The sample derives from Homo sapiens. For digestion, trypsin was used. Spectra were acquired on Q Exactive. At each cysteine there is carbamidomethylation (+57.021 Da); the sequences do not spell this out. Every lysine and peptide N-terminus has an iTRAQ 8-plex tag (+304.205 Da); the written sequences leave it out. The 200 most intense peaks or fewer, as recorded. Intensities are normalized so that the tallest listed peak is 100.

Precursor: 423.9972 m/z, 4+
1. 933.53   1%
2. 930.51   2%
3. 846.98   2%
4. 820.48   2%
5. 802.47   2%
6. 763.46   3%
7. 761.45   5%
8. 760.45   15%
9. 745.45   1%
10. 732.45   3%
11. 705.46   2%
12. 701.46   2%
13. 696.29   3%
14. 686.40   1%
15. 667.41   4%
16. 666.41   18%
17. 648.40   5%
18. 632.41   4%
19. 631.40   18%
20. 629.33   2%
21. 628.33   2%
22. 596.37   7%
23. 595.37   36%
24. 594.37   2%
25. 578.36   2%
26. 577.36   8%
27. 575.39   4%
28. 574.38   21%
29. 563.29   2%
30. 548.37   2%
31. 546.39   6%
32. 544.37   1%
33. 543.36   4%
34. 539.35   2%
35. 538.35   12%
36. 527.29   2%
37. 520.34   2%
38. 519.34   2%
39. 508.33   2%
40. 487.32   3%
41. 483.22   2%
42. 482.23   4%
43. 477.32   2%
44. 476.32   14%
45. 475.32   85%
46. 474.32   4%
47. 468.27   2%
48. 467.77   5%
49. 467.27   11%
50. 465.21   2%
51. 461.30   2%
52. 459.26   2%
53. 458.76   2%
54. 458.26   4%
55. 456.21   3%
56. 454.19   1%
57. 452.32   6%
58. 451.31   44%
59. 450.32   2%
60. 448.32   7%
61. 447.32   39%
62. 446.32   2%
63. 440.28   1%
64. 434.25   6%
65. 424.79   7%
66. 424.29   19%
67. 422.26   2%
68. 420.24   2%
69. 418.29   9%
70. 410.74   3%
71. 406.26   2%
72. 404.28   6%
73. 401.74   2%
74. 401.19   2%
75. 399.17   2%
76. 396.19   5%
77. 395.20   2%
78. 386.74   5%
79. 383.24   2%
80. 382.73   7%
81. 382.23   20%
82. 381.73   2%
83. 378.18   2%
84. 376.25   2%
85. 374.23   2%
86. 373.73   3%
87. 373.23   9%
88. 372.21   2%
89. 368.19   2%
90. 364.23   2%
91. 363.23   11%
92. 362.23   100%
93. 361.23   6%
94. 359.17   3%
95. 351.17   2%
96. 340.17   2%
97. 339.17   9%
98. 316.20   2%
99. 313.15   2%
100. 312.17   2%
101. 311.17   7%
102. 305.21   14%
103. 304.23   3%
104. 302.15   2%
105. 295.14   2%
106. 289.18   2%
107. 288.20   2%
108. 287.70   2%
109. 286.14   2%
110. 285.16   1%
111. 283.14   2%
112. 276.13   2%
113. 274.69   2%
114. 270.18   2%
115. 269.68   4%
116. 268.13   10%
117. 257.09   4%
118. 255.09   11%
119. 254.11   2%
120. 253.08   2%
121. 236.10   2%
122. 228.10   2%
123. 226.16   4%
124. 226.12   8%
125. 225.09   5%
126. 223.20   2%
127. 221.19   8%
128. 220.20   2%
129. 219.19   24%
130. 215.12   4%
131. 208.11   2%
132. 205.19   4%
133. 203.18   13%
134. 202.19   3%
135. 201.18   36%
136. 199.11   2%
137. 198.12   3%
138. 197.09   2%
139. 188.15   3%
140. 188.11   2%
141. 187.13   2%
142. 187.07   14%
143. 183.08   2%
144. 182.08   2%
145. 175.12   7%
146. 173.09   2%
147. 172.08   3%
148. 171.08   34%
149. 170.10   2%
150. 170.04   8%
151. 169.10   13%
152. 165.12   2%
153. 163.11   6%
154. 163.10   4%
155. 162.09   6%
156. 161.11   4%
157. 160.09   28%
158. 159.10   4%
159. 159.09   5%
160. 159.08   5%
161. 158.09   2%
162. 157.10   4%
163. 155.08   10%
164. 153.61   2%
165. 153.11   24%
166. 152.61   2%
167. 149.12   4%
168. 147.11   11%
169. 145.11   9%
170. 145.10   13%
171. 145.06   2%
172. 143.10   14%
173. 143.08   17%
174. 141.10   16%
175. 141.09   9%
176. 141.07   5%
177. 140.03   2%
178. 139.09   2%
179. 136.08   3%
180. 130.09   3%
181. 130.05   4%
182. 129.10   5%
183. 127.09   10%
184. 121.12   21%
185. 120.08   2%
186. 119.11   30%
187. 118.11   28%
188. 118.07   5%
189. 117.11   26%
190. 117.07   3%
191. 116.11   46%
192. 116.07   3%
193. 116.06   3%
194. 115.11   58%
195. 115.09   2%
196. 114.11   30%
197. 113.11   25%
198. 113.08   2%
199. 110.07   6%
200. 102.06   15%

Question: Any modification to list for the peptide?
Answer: Yes, it bears oxidation on P6.

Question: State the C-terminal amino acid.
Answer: Residue: lysine (K).

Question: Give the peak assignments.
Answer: 451.31 = y1, 226.16 = y1++, 538.35 = y2, 269.68 = y2++, 595.37 = y3, 666.41 = y4, 763.46 = y5, 382.23 = y5++, 820.48 = y6, 410.74 = y6++, 933.53 = y7, 467.27 = y7++, 362.23 = b1, 475.32 = b2, 574.38 = b3, 631.40 = b4, 760.45 = b5, 930.51 = b7, 520.34 = y2-H2O, 577.36 = y3-H2O, 289.18 = y3-H2O++, 648.40 = y4-H2O, 745.45 = y5-H2O, 373.23 = y5-H2O++, 802.47 = y6-H2O, 401.74 = y6-H2O++, 458.26 = y7-H2O++, 447.32 = a2, 546.39 = a3, 732.45 = a5, 846.98 = p++, 117.07 = int GS-CO, 127.09 = int GP-CO, 129.10 = int VG-CO, 141.10 = int PA-CO, 143.08 = int P[+15.9949]G-CO, 145.06 = int GS, 155.08 = int GP, 157.10 = int VG, 159.08 = int GE-CO, 169.10 = int PA, 171.08 = int P[+15.9949]G, 187.07 = int GE, 226.12 = int GPA, 268.13 = int P[+15.9949]GP, 270.18 = int LVG, 283.14 = int GPAG, 286.14 = int VGE, 313.15 = int PAGS, 339.17 = int P[+15.9949]GPA, 396.19 = int P[+15.9949]GPAG, 102.06 = immonium E, 305.21 = cleaved tag, 113.11 = reporter, 114.11 = reporter, 115.11 = reporter, 116.11 = reporter, 117.11 = reporter, 118.11 = reporter, 119.11 = reporter, 121.12 = reporter, 170.10 = int PA iso1, 172.08 = int P[+15.9949]G iso1, 340.17 = int P[+15.9949]GPA iso1, 363.23 = b1 iso1, 373.73 = y5-H2O++ iso1, 374.23 = y5-H2O++ iso2, 382.73 = y5++ iso1, 383.24 = y5++ iso2, 448.32 = a2 iso1, 452.32 = y1 iso1, 458.76 = y7-H2O++ iso1, 467.77 = y7++ iso1, 468.27 = y7++ iso2, 476.32 = b2 iso1, 477.32 = b2 iso2, 539.35 = y2 iso1, 575.39 = b3 iso1, 578.36 = y3-H2O iso1, 596.37 = y3 iso1, 632.41 = b4 iso1, 667.41 = y4 iso1, 761.45 = b5 iso1

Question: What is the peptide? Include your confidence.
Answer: GLVGEP[+15.9949]GPAGSK, very likely, 90%

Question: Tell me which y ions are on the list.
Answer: y1, y2, y3, y4, y5, y6 and y7.

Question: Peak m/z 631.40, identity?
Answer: You are looking at b4 at m/z 631.40, which corresponds to the first 4 residues (GLVG), charge 1+.